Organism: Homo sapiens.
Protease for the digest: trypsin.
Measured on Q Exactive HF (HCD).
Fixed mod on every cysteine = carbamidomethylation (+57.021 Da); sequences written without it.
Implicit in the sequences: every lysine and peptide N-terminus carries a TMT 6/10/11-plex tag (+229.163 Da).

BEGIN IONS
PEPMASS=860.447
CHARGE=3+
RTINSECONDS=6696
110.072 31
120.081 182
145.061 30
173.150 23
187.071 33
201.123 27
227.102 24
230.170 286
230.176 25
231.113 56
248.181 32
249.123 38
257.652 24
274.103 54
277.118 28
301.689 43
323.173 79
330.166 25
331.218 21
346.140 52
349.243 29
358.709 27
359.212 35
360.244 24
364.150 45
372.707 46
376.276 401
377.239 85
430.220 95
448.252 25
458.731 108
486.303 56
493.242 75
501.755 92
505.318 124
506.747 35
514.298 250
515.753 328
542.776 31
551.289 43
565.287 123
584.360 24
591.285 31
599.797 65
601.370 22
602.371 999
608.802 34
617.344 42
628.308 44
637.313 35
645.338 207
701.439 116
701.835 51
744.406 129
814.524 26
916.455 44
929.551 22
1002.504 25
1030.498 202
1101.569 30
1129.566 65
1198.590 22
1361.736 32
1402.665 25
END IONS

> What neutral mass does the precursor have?
2578.319 Da [(m/z − 1.00728) × 3].

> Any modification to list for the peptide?
No, none.

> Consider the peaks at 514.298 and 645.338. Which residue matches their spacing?
The spacing comes out at 131.040. That corresponds to methionine (M), residue mass 131.040.

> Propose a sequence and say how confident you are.
FHMVDGNVSGEFTDLVPEK (very high)

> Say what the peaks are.
602.371 [y3], 376.276 [y1], 515.753 [b7++], 230.170 [intact tag], 514.298 [b2], 645.338 [b3], 1030.498 [b7], 120.081 [imm. F], 744.406 [b4], 505.318 [y2], 565.287 [b8++], 701.439 [y4], 458.731 [b6++], 430.220 [b5++], 377.239 [b1], 323.173 [b3++], 599.797 [b9-H2O++], 1129.566 [b8], 231.113 [internal FT-H2O], 486.303 [a2], 274.103 [internal SGE], 346.140 [internal FTD-H2O], 701.835 [b11++], 372.707 [b4++], 364.150 [internal FTD], 916.455 [b6], 628.308 [b10-H2O++], 301.689 [y3++], 617.344 [a3], 249.123 [internal FT], 637.313 [b10++], 506.747 [b7-H2O++], 608.802 [b9++], 187.071 [internal GE], 110.072 [imm. H], 1101.569 [a8], 145.061 [internal SG], 349.243 [a1], 277.118 [internal EF], 814.524 [y5], 330.166 [internal TDL], 1402.665 [b11], 1002.504 [a7], 257.652 [b2++], 227.102 [internal PE], 584.360 [y3-H2O], 1198.590 [b9-H2O], 929.551 [y6]

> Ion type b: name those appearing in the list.
b1, b2, b3, b4, b5, b6, b7, b8, b9, b10 and b11.